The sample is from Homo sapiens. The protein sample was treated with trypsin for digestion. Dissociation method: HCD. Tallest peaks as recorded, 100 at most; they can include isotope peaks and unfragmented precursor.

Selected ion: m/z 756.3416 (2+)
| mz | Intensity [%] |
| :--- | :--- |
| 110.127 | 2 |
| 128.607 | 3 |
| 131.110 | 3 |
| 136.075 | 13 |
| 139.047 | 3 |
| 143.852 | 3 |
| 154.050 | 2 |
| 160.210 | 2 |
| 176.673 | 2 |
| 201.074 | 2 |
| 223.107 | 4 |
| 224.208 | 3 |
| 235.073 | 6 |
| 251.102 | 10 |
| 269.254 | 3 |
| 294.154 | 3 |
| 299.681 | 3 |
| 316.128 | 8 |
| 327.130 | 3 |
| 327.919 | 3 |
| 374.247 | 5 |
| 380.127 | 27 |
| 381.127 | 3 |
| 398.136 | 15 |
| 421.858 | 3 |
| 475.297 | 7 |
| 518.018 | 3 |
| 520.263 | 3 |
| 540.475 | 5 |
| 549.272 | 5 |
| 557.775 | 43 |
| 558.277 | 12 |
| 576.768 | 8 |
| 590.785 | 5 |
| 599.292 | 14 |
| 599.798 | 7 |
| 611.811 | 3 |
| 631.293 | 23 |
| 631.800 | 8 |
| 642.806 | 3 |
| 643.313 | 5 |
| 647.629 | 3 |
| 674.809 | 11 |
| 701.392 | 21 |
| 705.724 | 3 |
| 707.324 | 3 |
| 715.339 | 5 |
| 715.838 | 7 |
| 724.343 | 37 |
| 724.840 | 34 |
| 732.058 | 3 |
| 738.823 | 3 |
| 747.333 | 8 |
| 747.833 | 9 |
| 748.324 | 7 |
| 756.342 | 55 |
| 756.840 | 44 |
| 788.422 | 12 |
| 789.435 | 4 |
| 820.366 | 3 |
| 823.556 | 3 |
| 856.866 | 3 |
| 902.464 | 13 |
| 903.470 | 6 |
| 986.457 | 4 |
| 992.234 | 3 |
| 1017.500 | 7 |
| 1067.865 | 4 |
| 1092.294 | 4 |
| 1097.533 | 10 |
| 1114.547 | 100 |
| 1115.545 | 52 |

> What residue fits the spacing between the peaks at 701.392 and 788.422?
Subtraction gives 87.030, which matches the residue mass of serine (S) (87.032).

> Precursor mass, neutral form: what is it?
1510.669 Da, which is the difference m/z − 1.00728 multiplied by 2.

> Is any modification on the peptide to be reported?
Yes. To report: oxidation on M3.

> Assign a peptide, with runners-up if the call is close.
YSM[Oxidation]PDNSPETRAK
Estimated confidence: very high

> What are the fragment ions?
136.075 (Y immonium), 223.107 (a(2)), 235.073 (internal SM[Oxidation]), 251.102 (b(2)), 327.130 (internal PDN), 374.247 (y(3)), 380.127 (b(3)-H2O), 381.127 (b(3)-H2O 13C), 398.136 (b(3)), 475.297 (y(4)), 557.775 (y(10)^2), 558.277 (y(10)^2 13C), 599.292 (y(11)-CH4SO^2), 599.798 (y(11)-CH4SO^2 13C), 631.293 (y(11)^2), 631.800 (y(11)^2 13C), 642.806 (y(12)-CH4SO^2), 643.313 (y(12)-CH4SO^2 13C), 674.809 (y(12)^2), 701.392 (y(6)), 724.343 (prec-CH4SO^2), 724.840 (prec-CH4SO^2 13C), 747.333 (prec-H2O^2), 747.833 (prec-NH3^2), 756.342 (prec^2), 756.840 (prec^2 13C), 788.422 (y(7)), 902.464 (y(8)), 903.470 (y(8) 13C), 1017.500 (y(9)), 1114.547 (y(10)), 1115.545 (y(10) 13C)

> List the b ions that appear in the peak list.
b2 and b3.

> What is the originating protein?
Tensin-1 (TNS1, Q9HBL0), residues 1544 to 1556.